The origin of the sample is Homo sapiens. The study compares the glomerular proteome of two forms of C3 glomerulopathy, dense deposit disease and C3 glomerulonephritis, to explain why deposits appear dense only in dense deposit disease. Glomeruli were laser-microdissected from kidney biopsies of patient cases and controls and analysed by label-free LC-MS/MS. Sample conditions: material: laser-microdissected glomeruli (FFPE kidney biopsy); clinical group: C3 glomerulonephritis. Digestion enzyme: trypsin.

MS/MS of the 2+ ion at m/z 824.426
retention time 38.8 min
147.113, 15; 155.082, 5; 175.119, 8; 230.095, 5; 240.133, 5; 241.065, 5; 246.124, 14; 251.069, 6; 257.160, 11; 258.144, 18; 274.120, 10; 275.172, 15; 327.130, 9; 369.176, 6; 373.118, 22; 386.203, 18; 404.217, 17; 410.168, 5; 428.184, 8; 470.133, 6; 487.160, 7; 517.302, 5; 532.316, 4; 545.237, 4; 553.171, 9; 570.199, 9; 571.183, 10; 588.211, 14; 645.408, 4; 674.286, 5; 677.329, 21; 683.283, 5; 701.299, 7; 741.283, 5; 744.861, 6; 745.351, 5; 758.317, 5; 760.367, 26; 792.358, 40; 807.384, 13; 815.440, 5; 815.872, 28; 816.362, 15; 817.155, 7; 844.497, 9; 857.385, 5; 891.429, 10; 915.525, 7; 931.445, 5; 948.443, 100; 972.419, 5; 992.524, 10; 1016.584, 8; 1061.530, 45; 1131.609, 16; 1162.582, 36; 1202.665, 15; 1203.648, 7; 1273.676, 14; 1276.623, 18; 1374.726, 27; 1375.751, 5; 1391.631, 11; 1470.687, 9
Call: SWTAADTAAQITQRK (good, 95%)
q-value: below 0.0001 | Observed mass: 1646.837 Da | Order taken from the database: S1-W2, A9-Q10, T12-R14
Annotated peaks:
- 147.11: y1
- 532.32: y4
- 645.41: y5
- 844.50: y7
- 915.53: y8
- 1016.58: y9
- 1131.61: y10
- 1202.67: y11
- 1273.68: y12
- 1374.73: y13
- 274.12: b2
- 428.18: b4-H2O
- 857.39: b9-H2O
- 246.12: a2
Looks chimeric with: C[Carbamidomethyl]PDNTLGVDC[Carbamidomethyl]IEQK, 2+, precursor 824.87. Ions: y2 275.17, b3 373.12, y3 404.22, b4 487.16, b5 588.21, y5 677.33, b7 758.32, y6 792.36, y8 948.44, y9 1061.53, y10 1162.58, y11 1276.62